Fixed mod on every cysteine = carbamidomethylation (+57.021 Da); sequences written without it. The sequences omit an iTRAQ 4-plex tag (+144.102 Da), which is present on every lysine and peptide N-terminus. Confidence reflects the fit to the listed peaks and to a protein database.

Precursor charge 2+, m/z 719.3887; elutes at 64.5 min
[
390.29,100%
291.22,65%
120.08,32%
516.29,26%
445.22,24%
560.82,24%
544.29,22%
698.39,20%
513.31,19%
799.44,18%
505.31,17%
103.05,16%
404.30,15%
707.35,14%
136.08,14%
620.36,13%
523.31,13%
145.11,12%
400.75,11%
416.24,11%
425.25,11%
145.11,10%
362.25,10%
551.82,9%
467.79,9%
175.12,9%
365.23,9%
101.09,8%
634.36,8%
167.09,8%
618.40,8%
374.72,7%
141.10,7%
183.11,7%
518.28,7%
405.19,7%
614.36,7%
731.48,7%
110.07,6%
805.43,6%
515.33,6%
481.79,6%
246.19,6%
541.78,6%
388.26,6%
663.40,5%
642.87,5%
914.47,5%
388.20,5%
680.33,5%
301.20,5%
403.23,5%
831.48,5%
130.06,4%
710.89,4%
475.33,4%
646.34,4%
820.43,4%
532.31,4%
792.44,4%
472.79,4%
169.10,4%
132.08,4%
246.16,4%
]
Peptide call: MELQEMQLK [tentative, 50%]; else MEIQEMQLK [tentative, 50%]
Neutral mass: 1436.763 Da
Marked peaks, taking the likeliest candidate:
[
390.29,100% (none)
291.22,65% (y1)
120.08,32% (none)
516.29,26% (none)
445.22,24% (none)
560.82,24% (none)
544.29,22% (none)
698.39,20% (none)
513.31,19% (none)
799.44,18% (none)
505.31,17% (none)
103.05,16% (none)
404.30,15% (y2)
707.35,14% (none)
136.08,14% (none)
620.36,13% (none)
523.31,13% (none)
145.11,12% (none)
400.75,11% (none)
416.24,11% (none)
425.25,11% (none)
145.11,10% (none)
362.25,10% (none)
551.82,9% (none)
467.79,9% (none)
175.12,9% (none)
365.23,9% (none)
101.09,8% (none)
634.36,8% (none)
167.09,8% (none)
618.40,8% (none)
374.72,7% (none)
141.10,7% (none)
183.11,7% (none)
518.28,7% (b3)
405.19,7% (b2)
614.36,7% (none)
731.48,7% (none)
110.07,6% (none)
805.43,6% (none)
515.33,6% (y3-NH3)
481.79,6% (none)
246.19,6% (none)
541.78,6% (none)
388.26,6% (none)
663.40,5% (y4)
642.87,5% (none)
914.47,5% (none)
388.20,5% (none)
680.33,5% (none)
301.20,5% (none)
403.23,5% (none)
831.48,5% (none)
130.06,4% (none)
710.89,4% (none)
475.33,4% (none)
646.34,4% (b4)
820.43,4% (none)
532.31,4% (none)
792.44,4% (y5)
472.79,4% (none)
169.10,4% (none)
132.08,4% (none)
246.16,4% (none)
]

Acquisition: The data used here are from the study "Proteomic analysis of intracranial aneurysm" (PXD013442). Sampled organism(s): Homo sapiens. Experimental condition: material: brain vessel tissue; groups in itraq mix: control and three intracranial aneurysm subgroups (pooled). The protease used was trypsin. Instrument used: LTQ Orbitrap. Fragmentation used: HCD.